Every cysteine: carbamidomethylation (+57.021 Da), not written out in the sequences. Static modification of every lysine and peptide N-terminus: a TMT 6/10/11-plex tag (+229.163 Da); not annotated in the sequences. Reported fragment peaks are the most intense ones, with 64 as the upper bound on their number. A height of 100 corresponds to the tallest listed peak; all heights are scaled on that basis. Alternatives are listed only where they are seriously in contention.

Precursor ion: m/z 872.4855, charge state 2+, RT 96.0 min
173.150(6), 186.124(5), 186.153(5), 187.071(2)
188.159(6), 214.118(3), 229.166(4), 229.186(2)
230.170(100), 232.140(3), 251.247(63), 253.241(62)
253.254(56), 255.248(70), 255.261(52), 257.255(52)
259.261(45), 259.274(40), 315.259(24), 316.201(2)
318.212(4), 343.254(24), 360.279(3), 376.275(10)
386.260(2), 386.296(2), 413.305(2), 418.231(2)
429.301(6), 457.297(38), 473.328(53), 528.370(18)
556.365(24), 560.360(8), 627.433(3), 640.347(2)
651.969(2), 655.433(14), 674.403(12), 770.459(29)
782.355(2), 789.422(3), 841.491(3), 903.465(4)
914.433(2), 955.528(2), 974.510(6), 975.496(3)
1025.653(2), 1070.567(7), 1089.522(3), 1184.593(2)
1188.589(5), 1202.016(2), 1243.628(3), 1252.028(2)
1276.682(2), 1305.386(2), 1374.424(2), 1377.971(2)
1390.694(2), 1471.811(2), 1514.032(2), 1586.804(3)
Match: INVVDANDNSPK, secure
Modifications: only the fixed ones
Monoisotopic mass: 1742.9569 Da
Mass error: -0.2 ppm
Bonds covered: 11 of 11
Precursor neutral mass: 1742.956 Da
Explained peaks:
173.150(6) (?), 186.124(5) (?), 186.153(5) (?), 187.071(2) (?)
188.159(6) (?), 214.118(3) (?), 229.166(4) (?), 229.186(2) (?)
230.170(100) (whole tag), 232.140(3) (?), 251.247(63) (?), 253.241(62) (?)
253.254(56) (?), 255.248(70) (?), 255.261(52) (?), 257.255(52) (?)
259.261(45) (?), 259.274(40) (?), 315.259(24) (a1), 316.201(2) (?)
318.212(4) (?), 343.254(24) (b1), 360.279(3) (?), 376.275(10) (y1)
386.260(2) (?), 386.296(2) (?), 413.305(2) (?), 418.231(2) (?)
429.301(6) (a2), 457.297(38) (b2), 473.328(53) (y2), 528.370(18) (a3)
556.365(24) (b3), 560.360(8) (y3), 627.433(3) (?), 640.347(2) (?)
651.969(2) (?), 655.433(14) (b4), 674.403(12) (y4), 770.459(29) (b5)
782.355(2) (?), 789.422(3) (y5), 841.491(3) (b6), 903.465(4) (y6)
914.433(2) (?), 955.528(2) (?), 974.510(6) (y7), 975.496(3) (?)
1025.653(2) (?), 1070.567(7) (b8), 1089.522(3) (?), 1184.593(2) (?)
1188.589(5) (?), 1202.016(2) (?), 1243.628(3) (?), 1252.028(2) (?)
1276.682(2) (?), 1305.386(2) (?), 1374.424(2) (?), 1377.971(2) (?)
1390.694(2) (?), 1471.811(2) (?), 1514.032(2) (?), 1586.804(3) (?)

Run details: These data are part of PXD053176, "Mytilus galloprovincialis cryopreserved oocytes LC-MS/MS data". The specimen is from Mytilus galloprovincialis. Recorded for this sample: material: oocytes; multiplexed conditions: seawater control, DMSO 1.5 M, ethylene glycol 1.5 M, each cryoprotectant with flash freezing or monitored slow freezing; fraction: 3. Protease for the digest: trypsin. Run on LTQ Orbitrap Elite.